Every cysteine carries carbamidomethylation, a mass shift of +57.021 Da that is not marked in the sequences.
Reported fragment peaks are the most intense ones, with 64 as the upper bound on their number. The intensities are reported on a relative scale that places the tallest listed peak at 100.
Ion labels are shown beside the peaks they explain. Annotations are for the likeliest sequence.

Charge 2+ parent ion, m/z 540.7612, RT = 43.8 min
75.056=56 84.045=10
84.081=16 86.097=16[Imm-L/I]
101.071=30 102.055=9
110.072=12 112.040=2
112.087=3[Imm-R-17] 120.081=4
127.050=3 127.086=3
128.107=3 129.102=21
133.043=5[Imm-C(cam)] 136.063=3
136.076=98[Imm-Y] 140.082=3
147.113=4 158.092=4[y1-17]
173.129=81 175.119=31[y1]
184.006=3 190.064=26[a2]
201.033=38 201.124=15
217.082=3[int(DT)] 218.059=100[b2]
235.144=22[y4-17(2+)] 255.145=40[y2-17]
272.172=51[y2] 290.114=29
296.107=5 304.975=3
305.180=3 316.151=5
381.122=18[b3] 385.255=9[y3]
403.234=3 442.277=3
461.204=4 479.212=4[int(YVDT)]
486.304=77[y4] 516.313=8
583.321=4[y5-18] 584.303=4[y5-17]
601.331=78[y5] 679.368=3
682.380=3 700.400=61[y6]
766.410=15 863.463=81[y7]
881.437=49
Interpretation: GCYVDTIPR 99%
PTMs: only the fixed ones
Molecular formula: C46H73N13O15S
Mass error: +0.8 ppm
Explained intensity: 62%
Backbone bonds with an ion: 7 of 8
Apparently also in the isolation window: TVDSYIVER, charge 2, m/z 541.28; its peaks: b2 201.124, b3 316.151, y4 516.313, y6 766.410, y7 881.437

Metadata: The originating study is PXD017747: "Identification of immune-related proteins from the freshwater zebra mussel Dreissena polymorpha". The sample derives from Dreissena polymorpha. The digest was prepared with trypsin. The spectra were recorded on Q Exactive HF.